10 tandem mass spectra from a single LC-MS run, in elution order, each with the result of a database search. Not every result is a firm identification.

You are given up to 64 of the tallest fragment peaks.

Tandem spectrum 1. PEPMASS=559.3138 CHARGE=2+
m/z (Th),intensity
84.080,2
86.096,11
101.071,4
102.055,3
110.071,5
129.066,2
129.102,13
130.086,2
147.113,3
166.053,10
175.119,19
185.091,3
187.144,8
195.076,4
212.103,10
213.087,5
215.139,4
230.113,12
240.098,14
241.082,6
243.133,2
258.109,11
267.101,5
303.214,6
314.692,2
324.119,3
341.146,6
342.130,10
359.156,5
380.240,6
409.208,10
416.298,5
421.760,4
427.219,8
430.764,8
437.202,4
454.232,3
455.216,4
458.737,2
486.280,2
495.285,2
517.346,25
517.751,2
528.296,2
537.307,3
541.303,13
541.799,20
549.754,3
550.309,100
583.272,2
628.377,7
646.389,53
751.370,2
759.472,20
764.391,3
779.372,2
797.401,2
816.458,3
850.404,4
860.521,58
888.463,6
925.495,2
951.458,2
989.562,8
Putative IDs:
1. QETK(+14.02)QQITK: 85%
Modifications: methylation on K4
Backbone bonds with an ion: 4 of 8
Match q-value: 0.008
Neutral mass: 1116.613 Da
Explained peaks: imm. K-NH3 (84.080) | imm. L/I (86.096) | a1 (101.071) | imm. E (102.055) | y1-H2O (129.102) | y1-NH3 (130.086) | y1 (147.113) | IT-CO internal (187.144) | IT internal (215.139) | a2 (230.113) | b2-H2O (240.098) | b2-NH3 (241.082) | b2 (258.109) | b3-H2O (341.146) | b3-NH3 (342.130) | b3 (359.156) | y6^2 (380.240) | y7-H2O^2 (421.760) | y7^2 (430.764) | y8-H2O^2 (486.280) | y8^2 (495.285) | prec-H2O^2 (550.309) | y6 (759.472) | y7 (860.521) | y8 (989.562)

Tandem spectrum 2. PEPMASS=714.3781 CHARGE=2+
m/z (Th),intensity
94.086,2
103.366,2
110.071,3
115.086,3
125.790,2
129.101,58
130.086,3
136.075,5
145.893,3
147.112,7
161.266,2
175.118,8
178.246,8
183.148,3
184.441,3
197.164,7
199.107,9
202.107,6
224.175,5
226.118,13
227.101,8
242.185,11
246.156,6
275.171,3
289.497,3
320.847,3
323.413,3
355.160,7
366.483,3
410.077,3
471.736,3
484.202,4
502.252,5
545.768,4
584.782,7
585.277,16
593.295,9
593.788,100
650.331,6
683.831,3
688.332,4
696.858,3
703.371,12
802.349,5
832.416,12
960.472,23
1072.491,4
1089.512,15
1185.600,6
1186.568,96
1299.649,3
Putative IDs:
1. KIPQ(+0.98)QESEQLAR: 95%
Modifications: deamidation on Q4
Backbone bonds with an ion: 8 of 11
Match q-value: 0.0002
Neutral mass: 1426.742 Da
Explained peaks: y1 (175.118) | PQ(+0.98)-CO internal (199.107) | b2-H2O (224.175) | PQ(+0.98) internal (227.101) | b2 (242.185) | y2 (246.156) | PQ(+0.98)Q internal (355.160) | y8-H2O^2 (471.736) | PQ(+0.98)QE internal (484.202) | y10-H2O^2 (584.782) | y10-NH3^2 (585.277) | y10^2 (593.788) | y11^2 (650.331) | y6 (703.371) | y7 (832.416) | y8 (960.472) | y9-NH3 (1072.491) | y9 (1089.512) | y10 (1186.568) | y11 (1299.649)

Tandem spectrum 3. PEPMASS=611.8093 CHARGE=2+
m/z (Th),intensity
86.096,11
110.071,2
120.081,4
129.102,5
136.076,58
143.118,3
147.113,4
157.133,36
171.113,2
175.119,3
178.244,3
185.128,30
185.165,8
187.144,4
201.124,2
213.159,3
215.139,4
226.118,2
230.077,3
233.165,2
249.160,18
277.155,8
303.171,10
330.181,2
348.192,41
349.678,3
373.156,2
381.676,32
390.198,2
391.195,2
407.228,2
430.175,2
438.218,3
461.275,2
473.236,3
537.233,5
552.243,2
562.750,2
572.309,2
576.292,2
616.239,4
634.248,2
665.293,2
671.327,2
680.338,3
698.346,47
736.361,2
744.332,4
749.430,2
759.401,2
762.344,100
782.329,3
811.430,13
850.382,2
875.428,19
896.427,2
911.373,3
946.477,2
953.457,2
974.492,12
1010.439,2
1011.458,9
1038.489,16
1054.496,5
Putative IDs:
1. AIYLPQM(+15.99)GGEK: 99%
Modifications: oxidation on M7
Backbone bonds with an ion: 8 of 10
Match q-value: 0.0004
Neutral mass: 1221.604 Da
Explained peaks: imm. L/I (86.096) | y1-H2O (129.102) | imm. Y (136.076) | y1 (147.113) | a2 (157.133) | b2 (185.128) | PQ internal (226.118) | IY-CO internal (249.160) | IY internal (277.155) | b3-H2O (330.181) | b3 (348.192) | y7-CH4SO^2 (349.678) | PQM(+15.99) internal (373.156) | y7^2 (381.676) | y4 (390.198) | PQM(+15.99)G internal (430.175) | y8^2 (438.218) | b4 (461.275) | y5-CH4SO (473.236) | y5 (537.233) | y10^2 (576.292) | PQM(+15.99)GGE internal (616.239) | y6 (665.293) | y7-CH4SO (698.346) | y7-H2O (744.332) | y7 (762.344) | y8-CH4SO (811.430) | y8 (875.428) | y9-CH4SO (974.492) | y9 (1038.489)

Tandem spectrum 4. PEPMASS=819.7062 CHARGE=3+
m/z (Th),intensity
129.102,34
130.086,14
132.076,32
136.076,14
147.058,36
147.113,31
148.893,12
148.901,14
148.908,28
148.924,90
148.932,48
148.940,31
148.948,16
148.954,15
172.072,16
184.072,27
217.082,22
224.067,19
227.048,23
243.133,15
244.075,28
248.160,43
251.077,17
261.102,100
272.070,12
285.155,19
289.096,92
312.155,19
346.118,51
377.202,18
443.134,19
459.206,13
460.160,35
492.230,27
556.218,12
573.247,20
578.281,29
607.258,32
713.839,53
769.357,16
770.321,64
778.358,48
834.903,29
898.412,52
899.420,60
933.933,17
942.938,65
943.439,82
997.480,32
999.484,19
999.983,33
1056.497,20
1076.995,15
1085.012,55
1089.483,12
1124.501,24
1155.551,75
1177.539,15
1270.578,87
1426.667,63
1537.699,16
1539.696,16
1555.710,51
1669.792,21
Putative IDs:
1. NC(+71.04)GNLSEIEGVDGTVKYDDETK: 75%
Neutral mass: 2456.097 Da
Explained peaks: y1-H2O (129.102) | y1-NH3 (130.086) | imm. Y (136.076) | y1 (147.113) | GN internal (172.072) | SE internal (217.082) | EI internal (243.133) | y2 (248.160) | a2 (261.102) | b2-NH3 (272.070) | GNL internal (285.155) | b2 (289.096) | b3 (346.118) | y3 (377.202) | b4-NH3 (443.134) | SEIE internal (459.206) | b4 (460.160) | y4 (492.230) | b5-NH3 (556.218) | b5 (573.247) | y10^2 (578.281) | y5 (607.258) | y13^2 (713.839) | y14-H2O^2 (769.357) | y6 (770.321) | y14^2 (778.358) | y15^2 (834.903) | y7 (898.412) | y16^2 (899.420) | y17-H2O^2 (933.933) | y17^2 (942.938) | y17^2 M+1 (943.439) | y8 (997.480) | y18^2 (999.484) | y18^2 M+1 (999.983) | y19^2 (1056.497) | y20^2 (1085.012) | y10 (1155.551) | y11 (1270.578) | y13 (1426.667) | y14-H2O (1537.699) | y14 (1555.710) | b16-H2O (1669.792)

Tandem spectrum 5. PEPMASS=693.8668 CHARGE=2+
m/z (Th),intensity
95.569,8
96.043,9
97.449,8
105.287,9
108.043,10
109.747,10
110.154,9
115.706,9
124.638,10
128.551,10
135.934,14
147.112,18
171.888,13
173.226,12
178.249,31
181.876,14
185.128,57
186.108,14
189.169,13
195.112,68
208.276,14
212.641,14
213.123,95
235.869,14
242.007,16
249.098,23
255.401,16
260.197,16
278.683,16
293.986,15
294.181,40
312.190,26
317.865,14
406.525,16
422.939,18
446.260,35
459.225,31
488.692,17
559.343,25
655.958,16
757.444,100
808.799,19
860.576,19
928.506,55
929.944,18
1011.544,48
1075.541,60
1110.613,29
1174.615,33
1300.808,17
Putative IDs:
1. (+26.02)-VSVM(+15.99)GNPTLGEIK: 85%
Modifications: an acetaldehyde adduct on the N-terminus and oxidation on M4
Backbone bonds with an ion: 8 of 12
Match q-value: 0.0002
Neutral mass: 1385.719 Da
Explained peaks: y1 (147.112) | a2 (185.128) | b2-H2O (195.112) | b2 (213.123) | y2 (260.197) | b3-H2O (294.181) | b3 (312.190) | y4 (446.260) | b4 (459.225) | y5 (559.343) | y7 (757.444) | y9 (928.506) | y10-CH4SO (1011.544) | y10 (1075.541) | y11-CH4SO (1110.613) | y11 (1174.615)

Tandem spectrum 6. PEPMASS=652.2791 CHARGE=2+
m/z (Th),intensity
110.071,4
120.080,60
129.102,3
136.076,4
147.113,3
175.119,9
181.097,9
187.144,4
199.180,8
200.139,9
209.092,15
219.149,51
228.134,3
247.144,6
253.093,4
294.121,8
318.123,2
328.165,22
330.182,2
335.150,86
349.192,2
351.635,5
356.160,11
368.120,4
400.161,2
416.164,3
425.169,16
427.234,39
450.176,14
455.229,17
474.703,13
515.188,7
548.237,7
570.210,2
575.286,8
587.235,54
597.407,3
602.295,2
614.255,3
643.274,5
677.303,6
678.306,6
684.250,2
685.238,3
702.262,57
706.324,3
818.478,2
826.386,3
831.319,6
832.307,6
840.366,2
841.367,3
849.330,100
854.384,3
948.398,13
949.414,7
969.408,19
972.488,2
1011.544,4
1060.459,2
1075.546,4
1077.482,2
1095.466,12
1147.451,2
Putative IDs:
1. (-18.01)-EPFVFDHDC(+57.02)R: 75%
Neutral mass: 1302.544 Da
Explained peaks: imm. H (110.071) | imm. F (120.080) | y1 (175.119) | a2 (181.097) | b2 (209.092) | FV-CO internal (219.149) | FV internal (247.144) | DH internal (253.093) | y2-NH3 (318.123) | a3 (328.165) | y2 (335.150) | y5^2 (351.635) | b3 (356.160) | DHD internal (368.120) | FDH internal (400.161) | y6-H2O^2 (416.164) | y6^2 (425.169) | a4 (427.234) | y3 (450.176) | b4 (455.229) | y7^2 (474.703) | FDHD internal (515.188) | y8^2 (548.237) | y4-NH3 (570.210) | y4 (587.235) | b5 (602.295) | prec-H2O^2 (643.274) | y5-H2O (684.250) | y5-NH3 (685.238) | y5 (702.262) | a7 (826.386) | y6-H2O (831.319) | y6-NH3 (832.307) | y6 (849.330) | b7 (854.384) | y7 (948.398) | b8 (969.408) | y8 (1095.466)

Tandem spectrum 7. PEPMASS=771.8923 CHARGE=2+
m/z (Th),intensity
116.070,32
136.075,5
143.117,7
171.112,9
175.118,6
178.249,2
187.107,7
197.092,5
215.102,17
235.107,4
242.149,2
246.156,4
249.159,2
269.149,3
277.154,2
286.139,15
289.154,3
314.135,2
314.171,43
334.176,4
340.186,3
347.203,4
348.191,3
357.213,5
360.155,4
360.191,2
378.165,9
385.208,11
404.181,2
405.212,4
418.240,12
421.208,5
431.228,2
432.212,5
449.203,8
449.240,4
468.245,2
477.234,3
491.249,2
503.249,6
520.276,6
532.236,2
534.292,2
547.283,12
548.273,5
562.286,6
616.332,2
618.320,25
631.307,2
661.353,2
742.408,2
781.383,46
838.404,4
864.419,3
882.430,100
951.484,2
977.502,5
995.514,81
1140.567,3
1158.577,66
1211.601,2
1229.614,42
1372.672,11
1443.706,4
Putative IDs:
1. VAE(+14.02)AYLTYAEATAR: 90%
Modifications: methylation on E3
Backbone bonds with an ion: 13 of 13
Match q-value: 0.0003
Neutral mass: 1541.770 Da
Explained peaks: imm. Y (136.075) | a2 (143.117) | b2 (171.112) | y1 (175.118) | AE(+14.02)-CO internal (187.107) | AE(+14.02)-H2O internal (197.092) | AE(+14.02) internal (215.102) | AY internal (235.107) | y2 (246.156) | YL-CO internal (249.159) | YL internal (277.154) | AE(+14.02)A internal (286.139) | b3 (314.171) | y3 (347.203) | AYL internal (348.191) | a4 (357.213) | E(+14.02)AY-H2O internal (360.155) | E(+14.02)AY internal (378.165) | b4 (385.208) | y4 (418.240) | AE(+14.02)AY internal (449.203) | AYLT internal (449.240) | E(+14.02)AYL internal (491.249) | a5 (520.276) | y5 (547.283) | b5 (548.273) | y6 (618.320) | b6 (661.353) | y7 (781.383) | y8-H2O (864.419) | y8 (882.430) | y9-H2O (977.502) | y9 (995.514) | y10-H2O (1140.567) | y10 (1158.577) | y11-H2O (1211.601) | y11 (1229.614) | y12 (1372.672) | y13 (1443.706)

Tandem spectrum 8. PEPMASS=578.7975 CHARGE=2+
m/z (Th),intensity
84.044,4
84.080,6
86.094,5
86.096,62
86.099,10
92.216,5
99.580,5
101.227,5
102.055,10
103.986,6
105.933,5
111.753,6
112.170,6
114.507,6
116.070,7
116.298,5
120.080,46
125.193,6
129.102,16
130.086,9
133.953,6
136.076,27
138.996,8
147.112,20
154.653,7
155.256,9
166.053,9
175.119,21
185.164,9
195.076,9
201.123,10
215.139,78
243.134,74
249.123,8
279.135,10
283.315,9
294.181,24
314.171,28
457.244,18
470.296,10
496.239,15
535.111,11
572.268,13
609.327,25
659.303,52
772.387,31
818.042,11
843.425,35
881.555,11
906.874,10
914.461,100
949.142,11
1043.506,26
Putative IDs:
1. LEAAISDYFK: 99%
Modifications: none
Backbone bonds with an ion: 9 of 9
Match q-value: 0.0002
Protein match: 2-amino-3-ketobutyrate coenzyme A ligase (kbl, A0A2G9II59)
Neutral mass: 1155.580 Da
Explained peaks: imm. E-H2O (84.044) | imm. K-NH3 (84.080) | imm. L/I (86.096) | imm. E (102.055) | imm. F (120.080) | y1-H2O (129.102) | y1-NH3 (130.086) | imm. Y (136.076) | y1 (147.112) | IS internal (201.123) | a2 (215.139) | b2 (243.134) | y2 (294.181) | b3 (314.171) | y3 (457.244) | y4 (572.268) | y5 (659.303) | y6 (772.387) | y7 (843.425) | y8 (914.461) | y9 (1043.506)

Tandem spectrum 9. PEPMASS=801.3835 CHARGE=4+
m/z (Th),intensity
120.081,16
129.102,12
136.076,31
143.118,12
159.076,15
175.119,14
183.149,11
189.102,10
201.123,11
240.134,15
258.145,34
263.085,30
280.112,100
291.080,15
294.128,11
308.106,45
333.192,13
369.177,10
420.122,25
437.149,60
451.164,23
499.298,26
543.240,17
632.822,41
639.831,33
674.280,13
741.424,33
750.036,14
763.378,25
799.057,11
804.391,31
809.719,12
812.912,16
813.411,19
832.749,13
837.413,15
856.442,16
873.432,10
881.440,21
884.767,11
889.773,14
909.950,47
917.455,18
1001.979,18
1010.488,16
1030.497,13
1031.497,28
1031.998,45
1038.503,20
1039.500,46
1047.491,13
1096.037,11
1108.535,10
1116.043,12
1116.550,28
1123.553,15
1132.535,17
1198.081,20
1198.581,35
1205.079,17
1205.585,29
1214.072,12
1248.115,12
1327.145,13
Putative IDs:
1. C(+57.02)FEVSAVYGLGWGHVFNH(+15.99)RDNLEPINR: 15%
2. C(+57.02)FEVSAVYGLGWGH(+15.99)VFNHRDNLEPINR: 15%
3. C(+57.02)FEVSAVYGLGW(+15.99)GHVFNHRDNLEPINR: 5%
Neutral mass: 3201.505 Da
Explained peaks (top candidate): imm. F (120.081) | imm. Y (136.076) | y1 (175.119) | VSA-H2O internal (240.134) | VSA internal (258.145) | a2 (280.112) | b2 (308.106) | b3 (437.149) | y4 (499.298) | y6 (741.424) | y23^3 (889.773) | y15^2 (917.455) | y16-NH3^2 (1001.979) | y16^2 (1010.488) | y17-NH3^2 (1030.497) | y20^2 (1205.585)

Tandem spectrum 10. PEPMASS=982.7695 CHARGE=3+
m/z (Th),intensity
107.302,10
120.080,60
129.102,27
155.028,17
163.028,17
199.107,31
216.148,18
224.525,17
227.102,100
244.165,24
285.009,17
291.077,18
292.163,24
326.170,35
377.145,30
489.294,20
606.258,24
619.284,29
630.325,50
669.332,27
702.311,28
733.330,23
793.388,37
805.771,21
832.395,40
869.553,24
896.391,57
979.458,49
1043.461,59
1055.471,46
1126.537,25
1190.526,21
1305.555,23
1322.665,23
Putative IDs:
1. MMYKN(+0.98)SWLPEVFNDFFYNNNM(+15.99)PK: 90%
Modifications: deamidation on N5 and oxidation on M21
Backbone bonds with an ion: 8 of 22
Neutral mass: 2945.287 Da
Explained peaks: imm. F (120.080) | y1-H2O (129.102) | y2 (244.165) | PEV internal (326.170) | FND internal (377.145) | y5 (619.284) | y6-CH4SO (669.332) | PEVFND internal (702.311) | y6 (733.330) | y7-CH4SO (832.395) | y7 (896.391) | y8-CH4SO (979.458) | y8 (1043.461) | b8 (1055.471) | y9-CH4SO (1126.537) | y9 (1190.526) | y10 (1305.555)

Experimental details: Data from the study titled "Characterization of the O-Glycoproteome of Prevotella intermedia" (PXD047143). The sample originates from Prevotella intermedia ATCC 25611 = DSM 20706. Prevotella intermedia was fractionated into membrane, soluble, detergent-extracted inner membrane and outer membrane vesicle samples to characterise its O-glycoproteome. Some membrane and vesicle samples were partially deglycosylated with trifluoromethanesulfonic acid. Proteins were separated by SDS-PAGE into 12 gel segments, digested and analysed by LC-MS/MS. Recorded for this sample: strain: ATCC 25611. Enzyme: trypsin. Instrument for these spectra: Orbitrap Fusion Lumos.